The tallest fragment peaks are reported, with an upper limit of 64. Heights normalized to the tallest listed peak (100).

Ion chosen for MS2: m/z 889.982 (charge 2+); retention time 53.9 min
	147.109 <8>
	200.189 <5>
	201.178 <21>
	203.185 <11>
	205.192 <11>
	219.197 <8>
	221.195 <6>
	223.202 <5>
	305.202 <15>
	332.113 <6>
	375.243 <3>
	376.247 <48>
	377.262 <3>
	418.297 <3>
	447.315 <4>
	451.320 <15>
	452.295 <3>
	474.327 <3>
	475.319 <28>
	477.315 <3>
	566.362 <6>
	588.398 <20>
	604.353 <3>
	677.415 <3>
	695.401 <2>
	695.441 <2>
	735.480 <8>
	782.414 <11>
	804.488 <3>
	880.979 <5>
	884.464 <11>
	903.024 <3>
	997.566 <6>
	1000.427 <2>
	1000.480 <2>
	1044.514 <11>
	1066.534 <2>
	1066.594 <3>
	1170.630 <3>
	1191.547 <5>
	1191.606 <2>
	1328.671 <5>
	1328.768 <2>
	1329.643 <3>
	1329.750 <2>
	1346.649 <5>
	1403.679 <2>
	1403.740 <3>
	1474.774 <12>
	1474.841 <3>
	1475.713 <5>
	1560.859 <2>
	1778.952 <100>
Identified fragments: 332.113 (int(SED)), 376.247 (b1), 447.315 (a2), 451.320 (y1), 475.319 (b2), 588.398 (b3), 695.401 (y3), 735.480 (b4), 782.414 (y4), 880.979 (precursor-H2O^2), 884.464 (b5), 997.566 (b6), 1044.514 (y6), 1191.547 (y7), 1328.671 (b9), 1403.740 (y9)
Sequence: (+304.21)-AVLFC(+45.99)LSEDK(+304.21)
Probability: 0.99
Molecular formula: C65[13C]14H131N17[15N]2O22S2; Calculated mass: 1777.9568 Da; Share of listed intensity explained: 41%; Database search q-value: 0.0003; Measured neutral mass: 1777.949 Da

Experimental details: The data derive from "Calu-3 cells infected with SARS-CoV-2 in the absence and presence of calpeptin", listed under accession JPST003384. The origin of the sample is Homo sapiens. The sample: strain: Calu-3; material: cells. Enzyme used for proteolysis: trypsin. Analysis was carried out on TripleTOF 5600.